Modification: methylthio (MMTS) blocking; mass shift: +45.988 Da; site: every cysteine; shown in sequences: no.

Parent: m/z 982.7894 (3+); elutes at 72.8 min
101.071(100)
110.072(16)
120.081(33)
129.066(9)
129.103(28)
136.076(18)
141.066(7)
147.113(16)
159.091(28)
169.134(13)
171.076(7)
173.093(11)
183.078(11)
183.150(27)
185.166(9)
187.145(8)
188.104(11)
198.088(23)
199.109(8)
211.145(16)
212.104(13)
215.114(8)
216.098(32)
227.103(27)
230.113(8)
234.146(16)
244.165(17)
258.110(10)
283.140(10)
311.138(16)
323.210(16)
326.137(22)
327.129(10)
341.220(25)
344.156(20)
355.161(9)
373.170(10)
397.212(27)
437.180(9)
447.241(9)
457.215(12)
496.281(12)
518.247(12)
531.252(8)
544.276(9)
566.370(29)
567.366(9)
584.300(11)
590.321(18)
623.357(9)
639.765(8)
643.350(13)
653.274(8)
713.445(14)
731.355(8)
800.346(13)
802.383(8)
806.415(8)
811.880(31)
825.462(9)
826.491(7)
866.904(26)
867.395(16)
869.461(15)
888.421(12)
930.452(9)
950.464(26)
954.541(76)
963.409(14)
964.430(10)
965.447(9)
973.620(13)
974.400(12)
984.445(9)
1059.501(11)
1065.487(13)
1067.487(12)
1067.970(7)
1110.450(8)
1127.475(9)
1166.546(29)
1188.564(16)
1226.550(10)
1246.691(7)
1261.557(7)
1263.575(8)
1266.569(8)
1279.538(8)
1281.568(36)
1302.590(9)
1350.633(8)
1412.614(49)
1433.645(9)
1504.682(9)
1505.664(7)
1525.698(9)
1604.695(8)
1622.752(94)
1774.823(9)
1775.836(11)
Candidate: EAGASGVELWSQVQAMDQEQAFHNWK - 90%
Molecular formula: C129H188N36O42S | Theoretical neutral mass: 2945.3403 Da | Matched intensity: 23% | Cleavages seen: 10 of 25 | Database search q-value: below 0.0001 | Protein match: GPI transamidase component GPI16 (GPI16, P38875) | Taxon: Saccharomyces cerevisiae | Order not fixed by the main ion series: E1-G3, A4-Q14, D17-Q18, Q20-A21, N24-W25
What each peak is: 101.071 imm. Q | 110.072 imm. H | 120.081 imm. F | 129.103 y1-H2O | 147.113 y1 | 159.091 imm. W | 173.093 a2 | 183.078 b2-H2O | 230.113 a3 | 258.110 b3 | 311.138 b4-H2O | 447.241 y3 | 457.215 y7-NH3++ | 584.300 y4 | 731.355 y5 | 930.452 y7 | 965.447 y16-NH3++ | 1059.501 y8 | 1302.590 y10 | 1433.645 y11 | 1504.682 y12

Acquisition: organism=Saccharomyces cerevisiae. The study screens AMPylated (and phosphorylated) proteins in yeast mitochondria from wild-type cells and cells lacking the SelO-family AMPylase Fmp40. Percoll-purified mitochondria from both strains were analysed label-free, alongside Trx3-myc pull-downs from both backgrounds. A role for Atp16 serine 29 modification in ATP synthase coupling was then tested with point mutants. Conditions of this sample: material: mitochondria; method: Orbitrap Exploris 480, DDA positive mode. Proteins were cut into peptides with trypsin.